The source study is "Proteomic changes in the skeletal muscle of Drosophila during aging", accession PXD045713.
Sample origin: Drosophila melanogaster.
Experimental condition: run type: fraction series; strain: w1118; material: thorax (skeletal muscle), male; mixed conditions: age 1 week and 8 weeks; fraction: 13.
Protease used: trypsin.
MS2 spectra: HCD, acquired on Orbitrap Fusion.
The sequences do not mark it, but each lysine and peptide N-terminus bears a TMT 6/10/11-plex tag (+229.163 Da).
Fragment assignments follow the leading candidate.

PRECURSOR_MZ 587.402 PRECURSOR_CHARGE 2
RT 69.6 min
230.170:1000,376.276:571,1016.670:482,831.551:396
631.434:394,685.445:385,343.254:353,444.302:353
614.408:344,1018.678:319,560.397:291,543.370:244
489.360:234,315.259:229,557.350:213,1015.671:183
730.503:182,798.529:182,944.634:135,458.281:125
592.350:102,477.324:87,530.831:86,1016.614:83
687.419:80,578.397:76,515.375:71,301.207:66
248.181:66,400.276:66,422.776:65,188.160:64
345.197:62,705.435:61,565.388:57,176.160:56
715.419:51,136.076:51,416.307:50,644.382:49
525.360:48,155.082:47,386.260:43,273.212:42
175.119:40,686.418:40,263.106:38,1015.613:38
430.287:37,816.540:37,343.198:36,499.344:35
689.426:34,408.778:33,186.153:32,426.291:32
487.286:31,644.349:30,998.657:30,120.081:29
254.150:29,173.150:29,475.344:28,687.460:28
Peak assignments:
376.276: y1
489.360: y2
560.397: y3
631.434: y4
730.503: y5
831.551: y6
343.254: b1
444.302: b2
543.370: b3
614.408: b4
685.445: b5
798.529: b6
426.291: b2-H2O
525.360: b3-H2O
315.259: a1
416.307: a2
515.375: a3
578.397: p-H2O++
343.198: int(TVAA)
230.170: tag ion
Suggested sequence: LTVAAIK
Probability: 0.99
Runners-up: none found
Mods: only the fixed ones | Formula: C49[13C]8H102N10[15N]2O13 | Share of listed intensity explained: 62% | Bonds covered: 6 of 6 | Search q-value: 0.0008 | Protein: RAW (raw, Q9NJ08) | Species: Drosophila melanogaster